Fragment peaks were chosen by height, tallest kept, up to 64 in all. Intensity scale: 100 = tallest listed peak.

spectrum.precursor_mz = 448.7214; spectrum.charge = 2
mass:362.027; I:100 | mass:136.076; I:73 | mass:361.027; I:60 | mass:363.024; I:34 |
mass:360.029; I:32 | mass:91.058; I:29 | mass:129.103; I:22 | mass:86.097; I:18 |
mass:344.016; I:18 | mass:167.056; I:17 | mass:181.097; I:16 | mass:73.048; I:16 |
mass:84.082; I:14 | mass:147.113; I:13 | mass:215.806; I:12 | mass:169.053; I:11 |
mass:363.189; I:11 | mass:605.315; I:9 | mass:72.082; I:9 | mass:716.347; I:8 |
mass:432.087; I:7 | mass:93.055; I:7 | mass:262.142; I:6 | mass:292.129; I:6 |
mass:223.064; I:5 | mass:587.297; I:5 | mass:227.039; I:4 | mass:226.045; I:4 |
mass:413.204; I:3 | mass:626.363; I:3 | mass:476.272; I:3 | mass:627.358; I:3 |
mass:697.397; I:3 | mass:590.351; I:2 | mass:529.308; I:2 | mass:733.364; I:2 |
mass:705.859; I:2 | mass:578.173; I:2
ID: YQEITDK
Chance of being right: 99%
Mods: none
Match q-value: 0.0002
Protein: Signal peptide peptidase (PF3D7_1457000, Q8IKQ9)
Taxon: Plasmodium falciparum
Precursor neutral mass: 895.428 Da
Stretches of unproven order: Y1-Q2
What each peak is: 147.113 = y1 | 262.142 = y2 | 363.189 = y3 | 476.272 = y4 | 605.315 = y5 | 292.129 = b2 | 129.103 = y1-H2O | 716.347 = y6-NH3 | 84.082 = K-NH3 immonium | 86.097 = L/I immonium | 136.076 = Y immonium

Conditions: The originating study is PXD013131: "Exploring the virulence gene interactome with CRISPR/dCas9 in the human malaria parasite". The sample was obtained from Plasmodium falciparum 3D7. Recorded for this sample: strain: 3D7. Enzymatic digestion was performed using trypsin. Setup: Q Exactive HF-X, HCD.